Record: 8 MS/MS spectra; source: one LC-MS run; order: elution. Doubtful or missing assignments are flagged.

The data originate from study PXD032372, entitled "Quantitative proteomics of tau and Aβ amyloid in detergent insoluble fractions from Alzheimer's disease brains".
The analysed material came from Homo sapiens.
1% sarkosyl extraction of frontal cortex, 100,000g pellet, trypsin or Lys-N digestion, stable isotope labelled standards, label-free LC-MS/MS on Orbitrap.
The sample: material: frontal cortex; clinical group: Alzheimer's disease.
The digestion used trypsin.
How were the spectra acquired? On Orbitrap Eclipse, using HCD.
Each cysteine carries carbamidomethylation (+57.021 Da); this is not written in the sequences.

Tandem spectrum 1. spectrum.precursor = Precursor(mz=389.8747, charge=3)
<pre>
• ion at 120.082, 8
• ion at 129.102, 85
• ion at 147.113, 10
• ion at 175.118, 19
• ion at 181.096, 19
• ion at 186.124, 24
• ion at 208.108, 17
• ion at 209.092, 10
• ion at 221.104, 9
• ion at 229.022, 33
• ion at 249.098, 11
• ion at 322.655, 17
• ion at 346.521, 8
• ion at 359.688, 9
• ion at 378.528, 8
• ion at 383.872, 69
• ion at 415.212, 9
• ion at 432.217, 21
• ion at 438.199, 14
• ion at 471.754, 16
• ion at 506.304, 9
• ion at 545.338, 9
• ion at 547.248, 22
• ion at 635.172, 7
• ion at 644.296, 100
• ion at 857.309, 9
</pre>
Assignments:
m/z 175.118: y1 +R
m/z 432.217: y3 +QE
m/z 547.248: y4 +D
m/z 644.296: y5 +P
m/z 322.655: y5^2
m/z 415.212: y7^2 +GK
m/z 471.754: y8^2 +L
m/z 208.108: b2-H2O
m/z 209.092: b2-NH3
m/z 506.304: b5-H2O
m/z 383.872: p-H2O^3
m/z 186.124: GK internal
Likeliest peptide: QPLGKPDQER [very high, 99%]
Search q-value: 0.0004; Taxon: Homo sapiens; Observed mass: 1166.602 Da

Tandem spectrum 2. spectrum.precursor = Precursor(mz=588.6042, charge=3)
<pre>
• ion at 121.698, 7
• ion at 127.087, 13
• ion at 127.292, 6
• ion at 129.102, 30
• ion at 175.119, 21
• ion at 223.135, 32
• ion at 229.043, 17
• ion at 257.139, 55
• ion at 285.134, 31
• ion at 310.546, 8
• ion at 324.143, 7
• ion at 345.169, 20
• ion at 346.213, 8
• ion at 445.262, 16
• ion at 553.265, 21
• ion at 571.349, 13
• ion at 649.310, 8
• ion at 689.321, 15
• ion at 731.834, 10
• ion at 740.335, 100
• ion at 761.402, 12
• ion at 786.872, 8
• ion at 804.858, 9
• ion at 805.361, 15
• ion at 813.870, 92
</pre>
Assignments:
m/z 175.119: y1 +R
m/z 445.262: y4 +GGR
m/z 223.135: y4^2
m/z 345.169: y6^2 +ED
m/z 553.265: y10^2
m/z 740.335: y14^2
m/z 813.870: y15^2 +F
m/z 285.134: b2 +HF
m/z 804.858: y15-H2O^2
m/z 805.361: y15-NH3^2
m/z 324.143: b3-H2O
m/z 257.139: a2
Likeliest peptide: HFGSTESITDEDGGRR [high, 90%]
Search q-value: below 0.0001; Taxon: Homo sapiens; Observed mass: 1762.791 Da

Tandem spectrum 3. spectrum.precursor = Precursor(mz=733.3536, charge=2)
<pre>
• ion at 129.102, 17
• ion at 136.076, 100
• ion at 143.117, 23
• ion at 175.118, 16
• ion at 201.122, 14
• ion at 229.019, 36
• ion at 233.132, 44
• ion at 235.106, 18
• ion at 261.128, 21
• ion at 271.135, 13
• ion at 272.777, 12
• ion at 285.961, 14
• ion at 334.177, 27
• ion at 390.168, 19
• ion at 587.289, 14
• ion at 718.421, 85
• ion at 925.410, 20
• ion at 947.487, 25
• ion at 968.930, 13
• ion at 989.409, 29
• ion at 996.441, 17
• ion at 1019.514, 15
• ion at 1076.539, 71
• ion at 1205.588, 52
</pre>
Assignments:
m/z 175.118: y1 +R
m/z 718.421: y6
m/z 1019.514: y9 +GED
m/z 1076.539: y10 +G
m/z 1205.588: y11 +E
m/z 261.128: b2 +M[Oxidation]L
m/z 390.168: b3 +E
m/z 233.132: a2
m/z 334.177: YVA internal
m/z 136.076: immonium Y
Likeliest peptide: M[Oxidation]LEGGEDPLYVAR [high, 90%]
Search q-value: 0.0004; Taxon: Homo sapiens; Observed mass: 1464.693 Da

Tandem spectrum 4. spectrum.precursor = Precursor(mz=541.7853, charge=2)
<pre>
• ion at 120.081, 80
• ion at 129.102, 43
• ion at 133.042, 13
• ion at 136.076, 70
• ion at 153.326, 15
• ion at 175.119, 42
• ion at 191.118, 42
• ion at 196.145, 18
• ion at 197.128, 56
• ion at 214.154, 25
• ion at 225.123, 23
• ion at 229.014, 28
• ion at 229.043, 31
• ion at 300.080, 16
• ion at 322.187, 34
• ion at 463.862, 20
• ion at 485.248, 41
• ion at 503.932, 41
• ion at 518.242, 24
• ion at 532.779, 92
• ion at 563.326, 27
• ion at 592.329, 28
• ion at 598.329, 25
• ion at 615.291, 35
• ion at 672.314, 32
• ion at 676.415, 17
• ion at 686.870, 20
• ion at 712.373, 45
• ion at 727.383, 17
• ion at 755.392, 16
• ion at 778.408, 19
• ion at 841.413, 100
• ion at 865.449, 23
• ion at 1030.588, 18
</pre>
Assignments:
m/z 175.119: y1 +R
m/z 322.187: y2 +F
m/z 485.248: y3 +Y
m/z 712.373: y5 +NL
m/z 841.413: y6 +E
m/z 225.123: b2-NH3
m/z 214.154: a2
m/z 532.779: p-H2O^2
m/z 120.081: immonium F
m/z 136.076: immonium Y
Likeliest peptide: QLENLYFR [very high, 99%]
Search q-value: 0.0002; Observed mass: 1081.556 Da

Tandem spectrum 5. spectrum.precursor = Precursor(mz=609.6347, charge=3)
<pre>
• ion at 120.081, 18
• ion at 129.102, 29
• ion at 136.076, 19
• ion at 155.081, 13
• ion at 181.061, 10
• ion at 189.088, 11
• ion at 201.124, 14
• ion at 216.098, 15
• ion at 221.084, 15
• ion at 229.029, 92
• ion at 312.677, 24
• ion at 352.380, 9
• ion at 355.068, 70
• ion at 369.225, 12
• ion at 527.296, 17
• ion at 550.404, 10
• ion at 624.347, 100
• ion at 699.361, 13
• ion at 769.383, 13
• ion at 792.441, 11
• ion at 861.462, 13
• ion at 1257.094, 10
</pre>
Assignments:
m/z 369.225: y3 +PPR
m/z 527.296: y5 +GT
m/z 624.347: y6 +P
m/z 312.677: y6^2
m/z 792.441: y8 +PA
m/z 216.098: b2 +SQ
m/z 136.076: immonium Y
Likeliest peptide: SQEYLLDEGPAPGTPPR [high, 90%]
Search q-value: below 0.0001; Taxon: Homo sapiens; Observed mass: 1825.882 Da

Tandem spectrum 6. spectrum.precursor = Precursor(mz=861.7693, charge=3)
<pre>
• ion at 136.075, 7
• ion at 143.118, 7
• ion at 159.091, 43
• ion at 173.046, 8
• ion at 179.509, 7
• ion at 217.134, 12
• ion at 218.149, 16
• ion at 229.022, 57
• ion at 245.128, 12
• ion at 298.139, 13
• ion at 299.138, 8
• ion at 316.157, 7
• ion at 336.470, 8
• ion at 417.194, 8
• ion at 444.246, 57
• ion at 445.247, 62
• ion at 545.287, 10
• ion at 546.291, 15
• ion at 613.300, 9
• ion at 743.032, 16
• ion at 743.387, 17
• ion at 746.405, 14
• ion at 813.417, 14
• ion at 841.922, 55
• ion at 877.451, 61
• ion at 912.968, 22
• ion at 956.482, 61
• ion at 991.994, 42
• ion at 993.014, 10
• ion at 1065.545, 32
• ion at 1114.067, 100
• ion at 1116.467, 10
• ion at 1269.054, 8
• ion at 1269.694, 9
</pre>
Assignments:
m/z 813.417: y17^2
m/z 841.922: y18^2 +G
m/z 877.451: y19^2 +A
m/z 912.968: y20^2 +A
m/z 956.482: y21^2 +S
m/z 991.994: y22^2 +A
m/z 1065.545: y23^2 +F
m/z 1114.067: y24^2 +P
m/z 143.118: a2
m/z 217.134: PF-CO internal
m/z 245.128: PF internal
m/z 159.091: immonium W
Likeliest peptide: GLWPFASAAGGGGSEAAGAEQALVRPR [high, 90%]
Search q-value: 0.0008; Taxon: Homo sapiens; Observed mass: 2582.286 Da

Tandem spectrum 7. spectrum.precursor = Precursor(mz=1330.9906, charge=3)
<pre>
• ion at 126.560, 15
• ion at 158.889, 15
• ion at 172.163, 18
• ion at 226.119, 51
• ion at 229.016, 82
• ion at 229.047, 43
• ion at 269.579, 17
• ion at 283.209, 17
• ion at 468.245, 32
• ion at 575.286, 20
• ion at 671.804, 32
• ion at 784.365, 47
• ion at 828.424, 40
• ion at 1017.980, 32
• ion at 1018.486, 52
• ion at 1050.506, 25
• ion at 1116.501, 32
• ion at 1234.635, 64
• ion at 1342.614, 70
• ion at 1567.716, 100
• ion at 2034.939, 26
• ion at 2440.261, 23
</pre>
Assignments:
m/z 575.286: y5
m/z 828.424: y8 +GPV
m/z 1116.501: y10 +CQ
m/z 1342.614: y12 +PE
m/z 671.804: y12^2
m/z 1567.716: y14 +PQ
m/z 784.365: y14^2
m/z 2034.939: y18
m/z 1017.980: y18^2
m/z 1234.635: b13
m/z 226.119: PQ internal
m/z 468.245: PQLE internal
m/z 1018.486: y18^2 isotope
Likeliest peptide: IAPAPTPTDAEGLPQQQQLPQLEPQPECQGPVEAEAR [low, 60%]
Observed mass: 3989.950 Da

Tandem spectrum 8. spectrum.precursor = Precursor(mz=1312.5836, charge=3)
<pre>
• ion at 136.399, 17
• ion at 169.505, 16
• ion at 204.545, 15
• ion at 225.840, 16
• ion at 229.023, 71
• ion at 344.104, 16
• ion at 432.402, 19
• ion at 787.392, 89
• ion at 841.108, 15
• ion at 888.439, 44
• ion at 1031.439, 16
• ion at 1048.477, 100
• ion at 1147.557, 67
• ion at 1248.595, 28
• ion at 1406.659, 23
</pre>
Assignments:
m/z 787.392: y7
m/z 888.439: y8 +T
m/z 1248.595: y11 +TVC
m/z 1406.659: y13 +GT
m/z 1048.477: b10
m/z 1147.557: b11 +V
m/z 1031.439: y9-NH3
Likeliest peptide: APDSTAYTQLVYLDDVEQSGSECGTTVCTPEDSALR [low, 60%]
Observed mass: 3934.729 Da